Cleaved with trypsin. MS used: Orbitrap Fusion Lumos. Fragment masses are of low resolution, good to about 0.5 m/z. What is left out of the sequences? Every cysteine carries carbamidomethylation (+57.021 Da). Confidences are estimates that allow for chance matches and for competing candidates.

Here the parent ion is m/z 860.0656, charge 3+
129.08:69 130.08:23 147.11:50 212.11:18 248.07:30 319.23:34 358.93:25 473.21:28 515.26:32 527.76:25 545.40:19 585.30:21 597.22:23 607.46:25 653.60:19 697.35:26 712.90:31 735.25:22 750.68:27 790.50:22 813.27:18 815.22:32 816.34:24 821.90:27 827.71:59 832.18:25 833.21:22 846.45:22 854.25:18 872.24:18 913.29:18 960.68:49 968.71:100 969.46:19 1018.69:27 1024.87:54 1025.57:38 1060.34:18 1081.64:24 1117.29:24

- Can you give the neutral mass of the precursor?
  With 1.00728 as the proton mass, (m/z − 1.00728) × 3 = 2577.175 Da.

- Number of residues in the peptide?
  23 residues in total.

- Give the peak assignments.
  129.08 a1 or y1-18, 147.11 y1, 248.07 y2, 319.23 y3, 527.76 y9(2+), 545.40 y5, 585.30 y10(2+), 597.22 b6-98 or b16(3+), 815.22 b8-98, 827.71 p-98(3+), 846.45 b16-98(2+), 854.25 p-18(3+), 872.24 b9-98, 913.29 b8, 968.71 b18-98(2+), 969.46 b10-98, 1024.87 b19-98(2+), 1081.64 b20-98(2+), 1117.29 b21-98(2+)

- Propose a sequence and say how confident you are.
  * RADANS[+79.9663]FAGPNLDDHQEDLLATK | almost certain, 99%

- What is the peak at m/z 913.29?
  m/z 913.29 is labelled b8, which refers to the first 8 residues (RADANSFA), charge 1+.

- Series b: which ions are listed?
  b8.

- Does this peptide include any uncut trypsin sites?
  Total missed: 1 (after R1).